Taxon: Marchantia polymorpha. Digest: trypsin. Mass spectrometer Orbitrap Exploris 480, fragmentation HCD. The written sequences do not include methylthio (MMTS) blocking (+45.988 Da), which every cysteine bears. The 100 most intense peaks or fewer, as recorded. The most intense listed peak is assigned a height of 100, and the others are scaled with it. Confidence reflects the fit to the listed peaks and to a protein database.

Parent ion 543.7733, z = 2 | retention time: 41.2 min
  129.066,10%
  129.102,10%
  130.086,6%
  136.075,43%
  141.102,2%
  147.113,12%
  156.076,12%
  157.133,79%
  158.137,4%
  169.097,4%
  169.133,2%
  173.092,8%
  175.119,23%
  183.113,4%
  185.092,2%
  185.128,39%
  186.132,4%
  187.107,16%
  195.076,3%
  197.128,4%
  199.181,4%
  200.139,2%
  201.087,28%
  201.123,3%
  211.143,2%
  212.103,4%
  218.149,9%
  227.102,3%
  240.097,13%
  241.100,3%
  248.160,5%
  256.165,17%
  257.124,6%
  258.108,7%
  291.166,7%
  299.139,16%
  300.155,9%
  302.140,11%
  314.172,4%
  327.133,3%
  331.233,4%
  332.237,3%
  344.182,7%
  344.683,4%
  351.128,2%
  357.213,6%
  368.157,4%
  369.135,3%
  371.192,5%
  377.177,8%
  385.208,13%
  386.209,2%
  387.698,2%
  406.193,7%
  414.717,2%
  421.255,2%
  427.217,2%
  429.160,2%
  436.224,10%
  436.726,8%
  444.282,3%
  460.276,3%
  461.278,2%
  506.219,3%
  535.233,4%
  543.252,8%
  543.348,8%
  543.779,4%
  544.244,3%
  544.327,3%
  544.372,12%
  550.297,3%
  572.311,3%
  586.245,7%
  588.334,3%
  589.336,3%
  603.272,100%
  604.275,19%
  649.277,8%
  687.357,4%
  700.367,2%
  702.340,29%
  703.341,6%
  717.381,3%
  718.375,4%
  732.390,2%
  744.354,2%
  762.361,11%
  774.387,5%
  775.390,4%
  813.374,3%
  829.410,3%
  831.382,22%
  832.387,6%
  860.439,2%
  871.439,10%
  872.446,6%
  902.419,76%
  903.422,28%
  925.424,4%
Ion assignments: y1 +R = 175.119, y3 +SD = 377.177, y4 +E = 506.219, y5 +P = 603.272, y5 2+ = 302.140, y6 +V = 702.340, y7 +E = 831.382, y8 +A = 902.419, b2 +AI = 185.128, b3 +A = 256.165, b4 +E = 385.208, y5-NH3 = 586.245, y7-H2O = 813.374, a2 = 157.133, a4 = 357.213, VP-CO internal = 169.133, AE-CO internal = 173.092, VP internal = 197.128, AE internal = 201.087, PE internal = 227.102, AEV internal = 300.155, IAE internal = 314.172, PESD internal = 429.160, a2 isotope = 158.137, b2 isotope = 186.132, b4 isotope = 386.209, y5 isotope = 604.275, y6 isotope = 703.341, y7 isotope = 832.387, y8 isotope = 903.422
Top hit: AIAEVPESDR, 99%
PTMs: none | Formula: C45H75N13O18 | Calculated monoisotopic mass: 1085.5353 Da | Mass error: -3.0 ppm | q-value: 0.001 | Species: Marchantia polymorpha | Neutral mass: 1085.532 Da | Specificity: one end was not made by the enzyme